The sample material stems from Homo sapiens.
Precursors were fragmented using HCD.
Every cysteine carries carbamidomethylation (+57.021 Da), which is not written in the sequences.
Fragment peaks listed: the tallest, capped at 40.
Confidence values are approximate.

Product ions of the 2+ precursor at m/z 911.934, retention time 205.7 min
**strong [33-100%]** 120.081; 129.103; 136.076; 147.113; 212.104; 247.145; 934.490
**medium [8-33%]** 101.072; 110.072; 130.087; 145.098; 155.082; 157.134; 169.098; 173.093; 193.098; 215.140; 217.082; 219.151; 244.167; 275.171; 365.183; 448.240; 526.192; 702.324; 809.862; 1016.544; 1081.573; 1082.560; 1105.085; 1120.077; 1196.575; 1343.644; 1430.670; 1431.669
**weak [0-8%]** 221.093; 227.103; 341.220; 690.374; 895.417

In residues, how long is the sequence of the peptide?
It contains 16 residues.

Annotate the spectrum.
  120.081 F immonium
  129.103 y1-18
  130.087 y1-17
  136.076 Y immonium
  145.098 a2
  147.113 y1
  155.082 b2-18
  173.093 b2
  193.098 GY-28 internal
  212.104 b3-18
  221.093 GY internal
  448.240 y4
  690.374 y6
  934.490 y8
  1081.573 y9
  1196.575 y10
  1343.644 y11
  1430.670 y12
  1431.669 y12 13C

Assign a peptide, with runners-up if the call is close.
ATGYSFDFPFLEDSVK
Confidence in the match: 99%

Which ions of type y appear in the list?
y1, y4, y6, y8, y9, y10, y11 and y12.